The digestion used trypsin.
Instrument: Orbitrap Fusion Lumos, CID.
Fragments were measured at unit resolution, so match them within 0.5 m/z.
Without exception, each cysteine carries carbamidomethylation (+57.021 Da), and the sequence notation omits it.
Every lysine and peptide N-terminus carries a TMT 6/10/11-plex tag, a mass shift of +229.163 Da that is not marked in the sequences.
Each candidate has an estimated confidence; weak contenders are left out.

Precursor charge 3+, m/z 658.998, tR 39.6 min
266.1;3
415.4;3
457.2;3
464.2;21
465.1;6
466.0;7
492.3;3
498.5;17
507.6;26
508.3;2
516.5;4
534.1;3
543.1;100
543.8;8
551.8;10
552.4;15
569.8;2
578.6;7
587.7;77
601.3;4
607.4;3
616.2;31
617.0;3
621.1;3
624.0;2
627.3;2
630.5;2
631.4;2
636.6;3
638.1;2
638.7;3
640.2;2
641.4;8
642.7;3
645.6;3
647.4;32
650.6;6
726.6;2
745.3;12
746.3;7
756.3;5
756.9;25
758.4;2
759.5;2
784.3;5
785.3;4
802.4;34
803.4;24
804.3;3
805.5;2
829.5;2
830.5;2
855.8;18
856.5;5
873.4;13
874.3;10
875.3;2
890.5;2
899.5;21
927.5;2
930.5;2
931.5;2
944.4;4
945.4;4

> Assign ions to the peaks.
543.1 b_9-H2O²⁺; 587.7 b_10²⁺; 802.4 y_8; 616.2 b_11²⁺; 464.2 y_4; 855.8 b_16²⁺; 873.4 y_9; 745.3 y_7; 551.8 b_9²⁺; 746.3 y_7 13C; 465.1 y_4 13C; 601.3 y_5; 944.4 y_10; 266.1 y_2; 630.5 b_4; 829.5 b_6; 930.5 b_7

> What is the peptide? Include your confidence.
ISSIQATTAAGSGHPTSC (0.99)

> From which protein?
Transketolase (TKT, P29401), residues 24 to 41.

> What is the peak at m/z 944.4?
The ion y_10 accounts for m/z 944.4: the last 10 residues (AAGSGHPTSC), charge 1+.

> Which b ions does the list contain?
b4, b6, b7, b9, b10, b11 and b16.